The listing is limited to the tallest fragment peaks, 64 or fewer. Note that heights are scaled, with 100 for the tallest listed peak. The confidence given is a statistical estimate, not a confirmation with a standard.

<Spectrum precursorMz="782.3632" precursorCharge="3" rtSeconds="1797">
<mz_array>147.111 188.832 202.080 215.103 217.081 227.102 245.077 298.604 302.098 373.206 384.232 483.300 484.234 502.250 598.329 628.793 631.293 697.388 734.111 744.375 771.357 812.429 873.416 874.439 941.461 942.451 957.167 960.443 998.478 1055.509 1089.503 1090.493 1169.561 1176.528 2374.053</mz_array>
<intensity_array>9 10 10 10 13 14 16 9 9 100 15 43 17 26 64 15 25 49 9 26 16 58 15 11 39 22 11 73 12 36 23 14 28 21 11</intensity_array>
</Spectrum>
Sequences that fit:
  RNIVDVDEGGNSESELEEPEK, probability 0.99
Mods: none; Formula: C95H153N27O42; Calculated monoisotopic mass: 2344.0666 Da; Species: Caenorhabditis elegans; Order not fixed by the main ion series: R1-I3, P19-E20
Peak identities:
- y1, 147.111
- int(NS), 202.080
- int(VD), 215.103
- int(SE), 217.081
- int(EP), 227.102
- int(DE), 245.077
- int(DEG), 302.098
- y3, 373.206
- b3, 384.232
- b4, 483.300
- y4-H2O, 484.234
- y4, 502.250
- b5, 598.329
- b12²⁺, 628.793
- y5, 631.293
- b6, 697.388
- y6, 744.375
- b7, 812.429
- y7, 873.416
- b8, 941.461
- y8-H2O, 942.451
- y8, 960.443
- b9, 998.478
- b10, 1055.509
- y9, 1089.503
- b11, 1169.561
- y10, 1176.528

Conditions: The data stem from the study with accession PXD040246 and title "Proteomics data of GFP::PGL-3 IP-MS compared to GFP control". Organism: Caenorhabditis elegans. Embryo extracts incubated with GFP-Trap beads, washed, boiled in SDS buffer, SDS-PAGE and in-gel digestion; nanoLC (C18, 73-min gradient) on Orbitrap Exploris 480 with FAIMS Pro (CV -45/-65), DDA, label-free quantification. Sample conditions: material: embryos; treatment: heat stress (26 °C); extract: GFP-Trap immunoprecipitation. Digestion was done with trypsin. Spectra were acquired by HCD fragmentation; the instrument was Orbitrap Exploris 480.